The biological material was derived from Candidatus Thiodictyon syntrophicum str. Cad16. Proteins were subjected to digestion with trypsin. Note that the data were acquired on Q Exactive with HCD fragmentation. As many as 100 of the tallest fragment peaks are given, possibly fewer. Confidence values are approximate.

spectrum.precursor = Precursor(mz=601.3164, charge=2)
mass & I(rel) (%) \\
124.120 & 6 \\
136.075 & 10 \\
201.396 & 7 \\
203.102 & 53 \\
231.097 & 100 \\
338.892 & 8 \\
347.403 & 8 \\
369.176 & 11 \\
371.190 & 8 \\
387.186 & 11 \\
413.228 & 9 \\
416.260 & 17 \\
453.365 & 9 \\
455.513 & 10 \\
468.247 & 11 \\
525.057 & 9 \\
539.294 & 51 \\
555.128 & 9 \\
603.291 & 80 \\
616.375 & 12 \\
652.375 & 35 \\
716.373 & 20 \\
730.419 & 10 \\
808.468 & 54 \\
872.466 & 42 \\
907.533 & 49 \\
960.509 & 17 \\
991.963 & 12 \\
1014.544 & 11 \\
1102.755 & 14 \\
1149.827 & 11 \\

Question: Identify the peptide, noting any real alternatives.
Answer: TEVGVLPM(ox)PSR, 0.99

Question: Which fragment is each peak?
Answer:
231.097,b2
603.291,y5
808.468,y8-CH4SO
203.102,a2
539.294,y5-CH4SO
907.533,y9-CH4SO
872.466,y8
652.375,y6-CH4SO
716.373,y6
468.247,b5-H2O
369.176,b4-H2O
387.186,b4

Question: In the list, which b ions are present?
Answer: b2 and b4.

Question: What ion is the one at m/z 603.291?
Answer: Ion y5 is the peak at m/z 603.291: the last 5 residues (PMPSR), charge 1+.